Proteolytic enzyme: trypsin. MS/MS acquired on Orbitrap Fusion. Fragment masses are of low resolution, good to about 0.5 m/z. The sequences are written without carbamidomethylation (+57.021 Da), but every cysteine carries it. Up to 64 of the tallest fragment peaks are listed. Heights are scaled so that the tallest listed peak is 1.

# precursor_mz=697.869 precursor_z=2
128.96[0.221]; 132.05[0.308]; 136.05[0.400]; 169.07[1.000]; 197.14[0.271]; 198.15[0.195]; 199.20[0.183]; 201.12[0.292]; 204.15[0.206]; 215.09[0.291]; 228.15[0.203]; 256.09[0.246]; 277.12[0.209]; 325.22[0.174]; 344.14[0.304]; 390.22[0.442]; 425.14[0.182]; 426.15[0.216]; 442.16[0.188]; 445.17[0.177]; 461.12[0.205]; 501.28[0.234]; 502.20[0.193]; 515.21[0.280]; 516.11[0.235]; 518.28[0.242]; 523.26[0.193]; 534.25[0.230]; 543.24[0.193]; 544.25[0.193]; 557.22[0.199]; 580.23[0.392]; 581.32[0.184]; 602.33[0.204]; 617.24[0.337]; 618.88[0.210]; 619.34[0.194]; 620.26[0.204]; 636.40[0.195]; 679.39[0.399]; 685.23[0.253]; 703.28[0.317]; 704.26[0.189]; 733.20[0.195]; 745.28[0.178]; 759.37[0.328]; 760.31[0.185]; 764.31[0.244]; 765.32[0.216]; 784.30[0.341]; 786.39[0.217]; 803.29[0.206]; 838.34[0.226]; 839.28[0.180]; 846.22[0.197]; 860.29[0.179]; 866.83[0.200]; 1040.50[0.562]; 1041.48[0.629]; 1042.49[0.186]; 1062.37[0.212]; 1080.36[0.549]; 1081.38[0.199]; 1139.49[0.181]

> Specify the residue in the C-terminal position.
Lysine, written K.

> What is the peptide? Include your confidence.
SAPVFEFVQSVGK
Confidence in the match: near certain

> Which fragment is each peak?
* 204.15 = y2
* 390.22 = y4
* 518.28 = y5
* 617.24 = y6
* 764.31 = y7
* 1040.50 = y9
* 1139.49 = y10
* 618.88 = y11 2+
* 256.09 = b3
* 502.20 = b5
* 501.28 = y5-NH3
* 228.15 = a3

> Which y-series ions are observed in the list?
y2, y4, y5, y6, y7, y9, y10 and y11.

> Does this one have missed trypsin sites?
No missed sites.